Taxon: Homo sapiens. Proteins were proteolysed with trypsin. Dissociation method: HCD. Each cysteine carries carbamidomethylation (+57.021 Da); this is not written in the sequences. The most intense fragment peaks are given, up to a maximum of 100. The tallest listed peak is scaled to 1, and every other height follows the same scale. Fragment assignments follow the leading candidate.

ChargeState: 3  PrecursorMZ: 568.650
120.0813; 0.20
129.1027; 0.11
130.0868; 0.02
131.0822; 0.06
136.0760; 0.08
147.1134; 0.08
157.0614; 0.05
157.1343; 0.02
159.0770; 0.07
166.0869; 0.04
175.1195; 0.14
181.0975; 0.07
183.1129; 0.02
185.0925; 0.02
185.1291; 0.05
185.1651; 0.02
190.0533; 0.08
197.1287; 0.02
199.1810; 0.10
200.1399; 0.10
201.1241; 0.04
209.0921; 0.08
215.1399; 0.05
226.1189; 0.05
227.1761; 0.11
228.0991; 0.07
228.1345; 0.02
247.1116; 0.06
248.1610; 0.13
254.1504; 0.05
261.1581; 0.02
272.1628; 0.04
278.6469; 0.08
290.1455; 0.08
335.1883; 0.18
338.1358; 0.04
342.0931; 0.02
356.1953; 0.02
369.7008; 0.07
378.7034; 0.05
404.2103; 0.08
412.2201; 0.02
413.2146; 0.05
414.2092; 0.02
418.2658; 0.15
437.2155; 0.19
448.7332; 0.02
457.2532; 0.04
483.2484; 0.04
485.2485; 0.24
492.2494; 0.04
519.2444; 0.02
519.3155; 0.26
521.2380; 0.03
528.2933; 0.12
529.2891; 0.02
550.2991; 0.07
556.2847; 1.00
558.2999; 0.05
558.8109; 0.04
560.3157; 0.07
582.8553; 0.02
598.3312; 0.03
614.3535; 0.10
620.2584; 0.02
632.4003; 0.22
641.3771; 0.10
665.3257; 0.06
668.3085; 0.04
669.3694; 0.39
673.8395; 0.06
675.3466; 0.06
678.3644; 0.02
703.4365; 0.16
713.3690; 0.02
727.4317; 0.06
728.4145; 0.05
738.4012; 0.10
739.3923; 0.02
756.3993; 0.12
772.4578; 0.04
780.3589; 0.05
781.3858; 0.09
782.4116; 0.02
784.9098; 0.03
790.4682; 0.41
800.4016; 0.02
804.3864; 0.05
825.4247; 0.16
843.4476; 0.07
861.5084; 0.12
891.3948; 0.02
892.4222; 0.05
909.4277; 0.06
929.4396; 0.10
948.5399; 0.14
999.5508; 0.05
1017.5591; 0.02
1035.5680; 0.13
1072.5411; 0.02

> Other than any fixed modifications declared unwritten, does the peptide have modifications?
No reportable modification.

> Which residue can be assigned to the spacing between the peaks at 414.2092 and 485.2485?
A gap of 71.0393 fits alanine (A), residue mass 71.0371.

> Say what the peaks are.
147.1134 = y1, 248.1610 = y2, 418.2658 = y4, 519.3155 = y5, 632.4003 = y6, 703.4365 = y7, 790.4682 = y8, 861.5084 = y9, 948.5399 = y10, 1035.5680 = y11, 414.2092 = b4, 485.2485 = b5, 556.2847 = b6, 278.6469 = b6^2, 669.3694 = b7, 335.1883 = b7^2, 756.3993 = b8, 378.7034 = b8^2, 1072.5411 = b12, 129.1027 = y1-H2O, 130.0868 = y1-NH3, 201.1241 = y4-NH3^2, 772.4578 = y8-H2O, 1017.5591 = y11-H2O, 369.7008 = b8-H2O^2, 825.4247 = b9-H2O, 413.2146 = b9-H2O^2, 448.7332 = b10-H2O^2, 492.2494 = b11-H2O^2, 457.2532 = a5, 528.2933 = a6, 641.3771 = a7, 131.0822 = internal SA-CO, 157.1343 = internal AL-CO, 159.0770 = internal SA, 185.1291 = internal AL, 197.1287 = internal LT-H2O, 215.1399 = internal LT, 254.1504 = internal ALS-H2O, 272.1628 = internal ALS

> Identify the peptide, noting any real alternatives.
RDAAAALSSASALTGLTK
Chance of being right: 99%